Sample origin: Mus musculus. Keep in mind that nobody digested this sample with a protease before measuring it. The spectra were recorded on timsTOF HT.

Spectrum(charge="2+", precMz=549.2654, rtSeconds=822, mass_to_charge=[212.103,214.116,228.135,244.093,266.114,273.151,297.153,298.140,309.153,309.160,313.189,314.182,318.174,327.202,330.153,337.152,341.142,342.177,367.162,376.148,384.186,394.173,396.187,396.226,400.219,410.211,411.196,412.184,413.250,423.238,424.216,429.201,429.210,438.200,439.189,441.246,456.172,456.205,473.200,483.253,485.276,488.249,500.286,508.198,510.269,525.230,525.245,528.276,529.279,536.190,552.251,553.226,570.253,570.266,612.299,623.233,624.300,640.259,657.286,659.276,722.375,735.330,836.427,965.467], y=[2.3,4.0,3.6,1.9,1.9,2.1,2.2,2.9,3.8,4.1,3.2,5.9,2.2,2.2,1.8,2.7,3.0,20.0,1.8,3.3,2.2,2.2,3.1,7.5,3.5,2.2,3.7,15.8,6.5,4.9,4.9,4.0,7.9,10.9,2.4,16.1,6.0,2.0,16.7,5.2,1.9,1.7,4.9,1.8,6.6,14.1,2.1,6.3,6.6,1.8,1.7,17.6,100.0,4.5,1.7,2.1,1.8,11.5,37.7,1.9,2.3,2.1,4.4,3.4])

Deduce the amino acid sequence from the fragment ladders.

For precursor m/z 549.2654 and charge 2+: neutral mass 1096.516 Da.

Here is the y series, read from the C-terminus and starting from water plus a proton (19.018):
y(n) 376.148: +357.130 = a gap, not read here
y(n) 473.200: +97.052 = P
y(n) 570.253: +97.053 = P
y(n) 657.286: +87.033 = S
From: last y ion; to: whole peptide (MH+); difference: 440.24 = a gap, not read here

b series, reading in from the N-terminus, initial value a proton (1.007):
b(n) 214.116: +213.109 = a gap that could be G + R, or N + V
b(n) 342.177: +128.061 = Q
b(n) 441.246: +99.069 = V
b(n) 528.276: +87.030 = S
b(n) 722.375: +194.099 = a gap that could be G + H, or P + P
b(n) 836.427: +114.052 = N
b(n) 965.467: +129.040 = E
From the last b ion to the whole peptide (MH+, less water): 114.05 = N

Putting the steps together: <gap 213.109>QVSPPNEN. This is not a full sequence.

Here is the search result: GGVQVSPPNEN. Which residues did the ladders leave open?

- GGV: calculated 213.111, observed 213.109
The peptide's calculated mass is 1096.515 Da.

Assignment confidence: 99%
Labelled peaks: 376.148 = y3, 473.200 = y4, 570.253 = y5, 657.286 = y6, 214.116 = b3, 342.177 = b4, 441.246 = b5, 528.276 = b6, 722.375 = b8, 836.427 = b9, 965.467 = b10, 244.093 = y2-H2O, 456.172 = y4-NH3, 552.251 = y5-H2O, 553.226 = y5-NH3, 640.259 = y6-NH3, 423.238 = b5-H2O, 424.216 = b5-NH3, 510.269 = b6-H2O, 314.182 = a4, 413.250 = a5, 500.286 = a6, 212.103 = PN internal, 228.135 = VQ internal, 327.202 = VQV internal, 396.187 = SPPN internal, 438.200 = PPNE internal